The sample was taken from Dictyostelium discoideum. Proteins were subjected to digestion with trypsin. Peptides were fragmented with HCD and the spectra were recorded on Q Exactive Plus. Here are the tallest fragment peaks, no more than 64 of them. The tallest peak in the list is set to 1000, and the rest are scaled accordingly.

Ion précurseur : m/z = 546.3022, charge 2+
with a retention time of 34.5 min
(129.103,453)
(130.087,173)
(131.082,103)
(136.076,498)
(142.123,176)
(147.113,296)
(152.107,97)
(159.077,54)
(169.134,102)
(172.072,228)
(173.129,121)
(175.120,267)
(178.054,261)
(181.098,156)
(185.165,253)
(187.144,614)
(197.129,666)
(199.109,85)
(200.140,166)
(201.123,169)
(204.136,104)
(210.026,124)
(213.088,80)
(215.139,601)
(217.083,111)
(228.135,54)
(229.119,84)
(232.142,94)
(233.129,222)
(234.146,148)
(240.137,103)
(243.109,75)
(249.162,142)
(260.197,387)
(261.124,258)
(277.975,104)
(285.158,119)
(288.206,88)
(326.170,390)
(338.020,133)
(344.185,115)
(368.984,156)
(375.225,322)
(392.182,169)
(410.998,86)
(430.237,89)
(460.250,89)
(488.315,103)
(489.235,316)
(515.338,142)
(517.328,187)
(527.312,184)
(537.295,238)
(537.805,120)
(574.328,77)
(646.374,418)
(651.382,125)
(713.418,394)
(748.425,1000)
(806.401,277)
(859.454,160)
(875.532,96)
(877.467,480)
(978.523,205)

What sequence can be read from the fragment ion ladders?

The uncharged mass of the precursor at m/z 546.3022 (2+) is 1090.590 Da.

y ladder, starting at 19.018 for water plus a proton, read from the C-terminus:
y1 147.113: +128.095 = K
y2 260.197: +113.084 = L/I
y3 375.225: +115.028 = D
y 748.425: +373.200 = unidentified residues
y 877.467: +129.042 = E
y 978.523: +101.056 = T
Gap from the last y ion to MH+: 113.07 = L/I

Beginning at a proton (1.007), read the b ions from the N-terminus:
b2 215.139: +214.132 = a gap, perhaps L/I + T
b3 344.185: +129.046 = E

Sequence with mass gaps: LTE[373.200]DLK. Read L as L or I.

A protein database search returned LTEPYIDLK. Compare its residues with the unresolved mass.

373.200: PYI, 373.200 by calculation
The whole peptide comes to 1090.591 Da, against 1090.590 measured.

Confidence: 99%
Identified fragments: y1-H2O = 129.103; y1-NH3 = 130.087; imm(Y) = 136.076; y1 = 147.113; a2 = 187.144; b2-H2O = 197.129; internal ID-CO = 201.123; b2 = 215.139; internal ID = 229.119; internal PY-CO = 233.129; y2 = 260.197; internal PY = 261.124; b3-H2O = 326.170; b3 = 344.185; y3 = 375.225; internal YID = 392.182; y7-H2O 2+ = 430.237; internal PYID = 489.235; prec-H2O 2+ = 537.295; y6 = 748.425; y7-H2O = 859.454; y7 = 877.467; y8 = 978.523